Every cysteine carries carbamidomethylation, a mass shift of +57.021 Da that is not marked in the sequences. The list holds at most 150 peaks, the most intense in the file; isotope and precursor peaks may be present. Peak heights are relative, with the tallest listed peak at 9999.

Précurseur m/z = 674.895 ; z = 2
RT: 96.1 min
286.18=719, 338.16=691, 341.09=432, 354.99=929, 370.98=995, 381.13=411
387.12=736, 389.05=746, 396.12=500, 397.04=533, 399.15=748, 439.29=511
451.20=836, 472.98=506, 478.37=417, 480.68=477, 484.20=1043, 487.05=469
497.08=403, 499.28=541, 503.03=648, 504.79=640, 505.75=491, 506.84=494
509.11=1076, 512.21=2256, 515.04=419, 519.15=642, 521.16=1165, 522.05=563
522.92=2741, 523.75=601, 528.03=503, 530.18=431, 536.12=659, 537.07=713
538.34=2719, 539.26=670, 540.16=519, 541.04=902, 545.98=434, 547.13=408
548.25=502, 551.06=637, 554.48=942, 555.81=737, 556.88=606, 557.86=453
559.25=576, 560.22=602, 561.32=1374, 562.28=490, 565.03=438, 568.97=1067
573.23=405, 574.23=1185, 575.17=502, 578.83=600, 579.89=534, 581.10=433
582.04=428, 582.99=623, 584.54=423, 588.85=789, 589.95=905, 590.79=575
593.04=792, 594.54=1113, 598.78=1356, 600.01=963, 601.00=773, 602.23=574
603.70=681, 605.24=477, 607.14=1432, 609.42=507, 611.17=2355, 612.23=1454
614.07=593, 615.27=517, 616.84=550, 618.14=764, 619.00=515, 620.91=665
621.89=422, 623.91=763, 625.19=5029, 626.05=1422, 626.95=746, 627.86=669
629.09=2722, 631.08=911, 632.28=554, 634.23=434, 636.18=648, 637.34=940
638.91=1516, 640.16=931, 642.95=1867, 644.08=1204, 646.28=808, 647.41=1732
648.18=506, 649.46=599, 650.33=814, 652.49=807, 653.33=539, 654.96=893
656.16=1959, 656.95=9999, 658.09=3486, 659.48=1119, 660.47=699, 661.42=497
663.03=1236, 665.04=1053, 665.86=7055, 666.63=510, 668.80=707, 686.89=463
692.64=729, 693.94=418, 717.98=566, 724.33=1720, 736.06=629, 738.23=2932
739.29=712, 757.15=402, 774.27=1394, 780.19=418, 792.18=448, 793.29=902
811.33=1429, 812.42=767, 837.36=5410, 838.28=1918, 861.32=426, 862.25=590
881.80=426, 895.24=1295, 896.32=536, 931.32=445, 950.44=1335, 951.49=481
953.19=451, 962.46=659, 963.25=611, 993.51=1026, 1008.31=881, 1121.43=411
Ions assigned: 338.16 -> y2, 451.20 -> y3, 625.19 -> y5, 738.23 -> y6, 837.36 -> y7, 950.44 -> y8, 589.95 -> y10^2+, 399.15 -> b4, 512.21 -> b5, 611.17 -> b6, 724.33 -> b7, 811.33 -> b8, 521.16 -> y4-17, 381.13 -> b4-18, 793.29 -> b8-18, 993.51 -> b10-18, 484.20 -> a5, 665.86 -> p-18^2+, 626.05 -> y5 M+1, 739.29 -> y6 M+1, 812.42 -> b8 M+1, 838.28 -> y7 M+1, 951.49 -> y8 M+1
Suggested sequence: LGDLIVLSSIYR (confidence 0.99)
Modified residues: none; Calculated monoisotopic mass: 1347.7762 Da; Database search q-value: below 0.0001; Observed mass: 1347.775 Da

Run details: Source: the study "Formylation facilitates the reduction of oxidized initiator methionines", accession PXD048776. The sample originates from Escherichia coli. Experimental condition: method: C18 nanoLC, Orbitrap Fusion Lumos, positive mode, DDA CID. Enzymatic digestion was performed using trypsin. Fragmentation mode: CID. Fragments were measured at unit resolution, so match them within 0.5 m/z.